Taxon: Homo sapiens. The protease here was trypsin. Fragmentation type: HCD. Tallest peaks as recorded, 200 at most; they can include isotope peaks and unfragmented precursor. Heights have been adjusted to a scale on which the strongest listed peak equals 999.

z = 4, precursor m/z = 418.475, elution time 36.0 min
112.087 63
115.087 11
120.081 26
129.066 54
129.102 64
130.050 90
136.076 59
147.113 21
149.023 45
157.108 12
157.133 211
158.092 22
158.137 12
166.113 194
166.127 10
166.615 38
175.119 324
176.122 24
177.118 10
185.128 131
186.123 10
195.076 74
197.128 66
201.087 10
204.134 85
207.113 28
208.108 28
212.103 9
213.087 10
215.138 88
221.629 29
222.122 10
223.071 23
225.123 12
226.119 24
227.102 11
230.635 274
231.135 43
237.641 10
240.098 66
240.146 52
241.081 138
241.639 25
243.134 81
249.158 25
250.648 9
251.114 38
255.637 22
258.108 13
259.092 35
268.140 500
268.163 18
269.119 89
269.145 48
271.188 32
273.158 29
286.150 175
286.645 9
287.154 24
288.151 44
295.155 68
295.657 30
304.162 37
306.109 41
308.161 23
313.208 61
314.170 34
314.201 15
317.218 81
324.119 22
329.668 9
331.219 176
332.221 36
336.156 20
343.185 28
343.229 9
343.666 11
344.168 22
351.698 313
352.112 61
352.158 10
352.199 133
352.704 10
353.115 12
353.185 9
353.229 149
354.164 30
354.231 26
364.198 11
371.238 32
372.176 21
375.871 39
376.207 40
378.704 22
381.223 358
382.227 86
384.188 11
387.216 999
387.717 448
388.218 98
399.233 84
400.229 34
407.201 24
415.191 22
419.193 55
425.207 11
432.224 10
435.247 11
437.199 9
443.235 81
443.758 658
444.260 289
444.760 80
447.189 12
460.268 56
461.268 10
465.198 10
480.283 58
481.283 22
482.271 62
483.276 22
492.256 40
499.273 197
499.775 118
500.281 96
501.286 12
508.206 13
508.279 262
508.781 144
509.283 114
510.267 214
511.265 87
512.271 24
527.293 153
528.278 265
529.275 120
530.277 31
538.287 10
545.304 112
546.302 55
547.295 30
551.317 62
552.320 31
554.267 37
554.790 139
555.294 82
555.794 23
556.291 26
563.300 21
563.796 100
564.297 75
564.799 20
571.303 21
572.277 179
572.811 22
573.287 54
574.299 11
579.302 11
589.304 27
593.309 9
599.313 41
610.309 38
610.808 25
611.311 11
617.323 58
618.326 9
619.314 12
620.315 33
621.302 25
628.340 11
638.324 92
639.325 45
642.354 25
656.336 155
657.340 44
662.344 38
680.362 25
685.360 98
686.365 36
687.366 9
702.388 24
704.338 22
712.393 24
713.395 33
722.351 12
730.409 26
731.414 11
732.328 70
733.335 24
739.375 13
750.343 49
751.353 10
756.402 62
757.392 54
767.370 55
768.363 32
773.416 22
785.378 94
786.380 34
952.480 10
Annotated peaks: 112.087 -> imm. R-NH3, 157.108 -> y1-H2O, 157.133 -> int LA-CO, 158.092 -> y1-NH3, 158.137 -> int LA-CO isotope, 166.113 -> y2^2+, 166.615 -> y2^2+ isotope, 175.119 -> y1, 176.122 -> y1 isotope, 185.128 -> int LA, 215.138 -> int LE-CO, 221.629 -> y3-H2O^2+, 222.122 -> y3-NH3^2+, 225.123 -> int LE-H2O, 230.635 -> y3^2+, 231.135 -> y3^2+ isotope, 240.098 -> int EQ-H2O, 241.081 -> int EE-H2O, 243.134 -> int LE, 255.637 -> b4-H2O^2+, 258.108 -> int EQ, 259.092 -> int EE, 268.140 -> b2-H2O, 269.145 -> b2-H2O isotope, 286.150 -> b2, 286.645 -> y4-NH3^2+, 287.154 -> b2 isotope, 295.155 -> y4^2+, 295.657 -> y4^2+ isotope, 313.208 -> y2-H2O, 314.170 -> int ELA, 331.219 -> y2, 332.221 -> y2 isotope, 343.185 -> y5-NH3^2+, 351.698 -> y5^2+, 352.199 -> y5^2+ isotope, 352.704 -> y5^2+ 2nd isotope, 354.164 -> int LEE-H2O, 371.238 -> a3, 372.176 -> int LEE, 378.704 -> y6-NH3^2+, 381.223 -> b3-H2O, 382.227 -> b3-H2O isotope, 384.188 -> b6-H2O^2+, 387.216 -> y6^2+, 387.717 -> y6^2+ isotope, 388.218 -> y6^2+ 2nd isotope, 399.233 -> b3, 415.191 -> int EER, 435.247 -> y7-NH3^2+, 443.235 -> y3-NH3, 443.758 -> y7^2+, 444.260 -> y7^2+ isotope, 444.760 -> y7^2+ 2nd isotope, 499.273 -> y8-H2O^2+, 499.775 -> y8-H2O^2+ isotope, 500.281 -> a4, 501.286 -> a4 isotope, 508.279 -> y8^2+, 508.781 -> y8^2+ isotope, 509.283 -> y8^2+ 2nd isotope, 510.267 -> b4-H2O, 511.265 -> b4-H2O isotope, 512.271 -> b4-H2O 2nd isotope, 527.293 -> int RLEQ, 528.278 -> b4, 563.300 -> y9-H2O^2+, 563.796 -> y9-NH3^2+, 564.297 -> y9-NH3^2+ isotope, 564.799 -> y9-NH3^2+ 2nd isotope, 572.277 -> y4-NH3, 589.304 -> y4, 628.340 -> a5, 638.324 -> b5-H2O, 639.325 -> b5-H2O isotope, 656.336 -> b5, 657.340 -> b5 isotope, 685.360 -> y5-NH3, 686.365 -> y5-NH3 isotope, 687.366 -> y5-NH3 2nd isotope, 702.388 -> y5, 756.402 -> y6-NH3, 767.370 -> b6-H2O, 785.378 -> b6, 786.380 -> b6 isotope, 952.480 -> b8-NH3
Peptide matches:
#1 ERLEQELALEERR | 0.99
Monoisotopic mass: 1669.8747 Da
Explained intensity: 72%
Precursor neutral mass: 1669.871 Da
Order not fixed by the main ion series: E1-R2